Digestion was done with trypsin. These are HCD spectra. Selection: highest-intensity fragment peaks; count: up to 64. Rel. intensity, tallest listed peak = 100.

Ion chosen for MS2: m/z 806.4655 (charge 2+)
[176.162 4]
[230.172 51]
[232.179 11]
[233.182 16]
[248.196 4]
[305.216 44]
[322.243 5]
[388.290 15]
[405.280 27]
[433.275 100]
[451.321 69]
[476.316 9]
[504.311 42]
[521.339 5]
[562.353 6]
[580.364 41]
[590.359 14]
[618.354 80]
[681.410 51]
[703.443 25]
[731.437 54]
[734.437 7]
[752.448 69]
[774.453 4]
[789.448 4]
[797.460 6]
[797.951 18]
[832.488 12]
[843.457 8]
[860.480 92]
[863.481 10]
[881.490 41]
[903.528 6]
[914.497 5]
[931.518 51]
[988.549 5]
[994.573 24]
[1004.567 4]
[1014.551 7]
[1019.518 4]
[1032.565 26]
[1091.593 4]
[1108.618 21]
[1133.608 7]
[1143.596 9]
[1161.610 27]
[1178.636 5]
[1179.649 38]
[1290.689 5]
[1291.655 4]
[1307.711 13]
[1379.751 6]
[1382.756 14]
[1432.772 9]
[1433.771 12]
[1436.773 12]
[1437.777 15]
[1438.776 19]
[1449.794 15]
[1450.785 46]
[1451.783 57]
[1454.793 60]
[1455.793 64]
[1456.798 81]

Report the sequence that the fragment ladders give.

The precursor appears at m/z 806.4655 with charge 2+; its neutral mass is 1610.916 Da.

y ions, from the C-terminus, starting at water plus a proton (19.018):
y1 451.321: +432.303 = K(+304.21)
y2 580.364: +129.043 = E
y3 681.410: +101.046 = T
y4 752.448: +71.038 = A
y5 881.490: +129.042 = E
y6 994.573: +113.083 = L/I
y7 1108.618: +114.045 = N
y8 1179.649: +71.031 = A
From the final y ion to the whole peptide (MH+): 432.27 = Q with the terminal +304.21

Here is the b series, read from the N-terminus and starting from a proton (1.007):
b1 433.275: +432.268 = Q with the terminal +304.21
b2 504.311: +71.036 = A
b3 618.354: +114.043 = N
b4 731.437: +113.083 = L/I
b5 860.480: +129.043 = E
b6 931.518: +71.038 = A
b7 1032.565: +101.047 = T
b8 1161.610: +129.045 = E
Subtracting water and the last b ion from MH+: 432.30 = K(+304.21)

The spectrum matches [TMTpro]-QANLEATEK[TMTpro], whose calculated mass is 1610.912 Da. The ladders do not distinguish L from I.

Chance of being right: 99%
Fragment ions:
305.216 → whole tag
405.280 → a1
433.275 → b1
451.321 → y1
476.316 → a2
504.311 → b2
562.353 → y2-H2O
580.364 → y2
590.359 → a3
618.354 → b3
681.410 → y3
703.443 → a4
731.437 → b4
734.437 → y4-H2O
752.448 → y4
797.460 → precursor-H2O 2+
797.951 → precursor-NH3 2+
832.488 → a5
843.457 → b5-NH3
860.480 → b5
863.481 → y5-H2O
881.490 → y5
903.528 → a6
914.497 → b6-NH3
931.518 → b6
994.573 → y6
1004.567 → a7
1014.551 → b7-H2O
1032.565 → b7
1091.593 → y7-NH3
1108.618 → y7
1133.608 → a8
1143.596 → b8-H2O
1161.610 → b8
1179.649 → y8